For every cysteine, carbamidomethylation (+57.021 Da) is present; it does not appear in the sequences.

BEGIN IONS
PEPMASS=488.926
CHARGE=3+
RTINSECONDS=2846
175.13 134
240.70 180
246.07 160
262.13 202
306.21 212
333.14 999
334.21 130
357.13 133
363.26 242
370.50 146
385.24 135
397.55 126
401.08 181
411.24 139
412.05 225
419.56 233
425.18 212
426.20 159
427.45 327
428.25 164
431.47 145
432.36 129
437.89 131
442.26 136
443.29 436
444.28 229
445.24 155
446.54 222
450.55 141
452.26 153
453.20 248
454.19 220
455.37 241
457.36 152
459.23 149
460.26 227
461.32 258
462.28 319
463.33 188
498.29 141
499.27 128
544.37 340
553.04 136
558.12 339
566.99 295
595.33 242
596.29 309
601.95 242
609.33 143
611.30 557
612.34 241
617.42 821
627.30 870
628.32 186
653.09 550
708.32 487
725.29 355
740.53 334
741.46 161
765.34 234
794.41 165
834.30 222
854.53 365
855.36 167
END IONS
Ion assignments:
- 175.13: y1+ +R
- 262.13: y2+ +S
- 333.14: y3+ +A
- 611.30: y5+ +MF
- 725.29: y6+ +N
- 363.26: y6++
- 385.24: b4+
- 498.29: b5+ +L
- 627.30: b6+ +E
- 740.53: b7+ +I
- 854.53: b8+ +N
- 566.99: b10++ +MF
- 609.33: b6-H2O+
- 612.34: y5+ isotope
- 628.32: b6+ isotope
- 741.46: b7+ isotope
- 855.36: b8+ isotope
Match: KANALEINMFASR
Probability: 99%
PTMs: none
Formula: C63H105N19O19S
Calculated monoisotopic mass: 1463.7555 Da
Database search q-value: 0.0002
Observed mass: 1463.756 Da
Residues the ladder does not order: K1-A4, M9-F10

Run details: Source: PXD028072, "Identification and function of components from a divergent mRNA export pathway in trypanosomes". The sample was obtained from Trypanosoma cruzi Dm28c. Experimental condition: strain: Dm28c; genotype: wild type. For digestion, trypsin was used. The measurements were made on LTQ Orbitrap XL ETD. Fragment masses are of low resolution, good to about 0.5 m/z.